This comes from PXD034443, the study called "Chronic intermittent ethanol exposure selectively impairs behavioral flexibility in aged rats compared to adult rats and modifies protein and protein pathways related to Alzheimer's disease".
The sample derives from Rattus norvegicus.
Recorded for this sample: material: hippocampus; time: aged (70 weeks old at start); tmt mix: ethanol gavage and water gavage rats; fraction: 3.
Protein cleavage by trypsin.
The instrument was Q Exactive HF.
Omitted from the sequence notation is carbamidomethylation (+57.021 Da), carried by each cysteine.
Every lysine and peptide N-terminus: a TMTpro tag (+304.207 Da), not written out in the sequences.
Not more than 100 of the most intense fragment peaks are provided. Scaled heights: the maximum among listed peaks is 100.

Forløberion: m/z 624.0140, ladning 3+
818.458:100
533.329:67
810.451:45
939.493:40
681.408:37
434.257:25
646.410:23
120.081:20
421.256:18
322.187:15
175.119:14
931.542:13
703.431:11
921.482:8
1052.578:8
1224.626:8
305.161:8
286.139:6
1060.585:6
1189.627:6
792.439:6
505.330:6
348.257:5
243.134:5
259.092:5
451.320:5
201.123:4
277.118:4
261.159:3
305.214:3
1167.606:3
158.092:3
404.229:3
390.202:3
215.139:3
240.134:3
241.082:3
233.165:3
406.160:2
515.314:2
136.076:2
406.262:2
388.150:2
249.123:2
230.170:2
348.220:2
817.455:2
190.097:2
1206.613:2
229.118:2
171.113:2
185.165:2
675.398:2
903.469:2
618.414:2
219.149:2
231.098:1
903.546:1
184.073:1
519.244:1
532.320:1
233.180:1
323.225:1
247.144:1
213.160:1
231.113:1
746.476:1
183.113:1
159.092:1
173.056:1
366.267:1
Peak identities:
120.081: Imm-F
158.092: y1-NH3
171.113: int LG
173.056: int GD
175.119: y1
185.165: int VL-CO
201.123: int DL-CO
213.160: int VL
215.139: int LE-CO
219.149: int VF-CO
229.118: int DL
231.098: int EE-CO
233.165: int FL-CO
241.082: int EE-H2O
243.134: int LE
247.144: int VF
249.123: int EF-CO
259.092: int EE
261.159: int FL
277.118: int EF
286.139: int LGD
305.161: y2-NH3
305.214: tag ion
322.187: y2
388.150: int EEF-H2O
390.202: int EFL
404.229: y3-NH3
406.160: int EEF
406.262: a1
421.256: y3
434.257: b1
505.330: a2
515.314: b2-H2O
519.244: int LEEF
533.329: b2
618.414: a3
646.410: b3
681.408: y5
703.431: b4
792.439: y6-H2O
810.451: y6
818.458: b5
903.546: a6
921.482: y7-H2O
931.542: b6
939.493: y7
1052.578: y8
1060.585: b7
1167.606: y9
1189.627: b8
1206.613: y10-H2O
1224.626: y10
Candidate peptides:
1. EVLGDLEEFLVFR [0.99]
Modified residues: only the fixed ones; Chemical formula: C81[13C]7H137N17[15N]2O25; Backbone bonds with an ion: 11 of 12; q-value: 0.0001; Protein match: Phospholipid-transporting ATPase ABCA3 (Abca3, A0A0G2K1Q8); Position in protein: 999-1011; Organism: Rattus norvegicus; Observed mass: 1869.020 Da; Order not shown by the fragments: F9-L10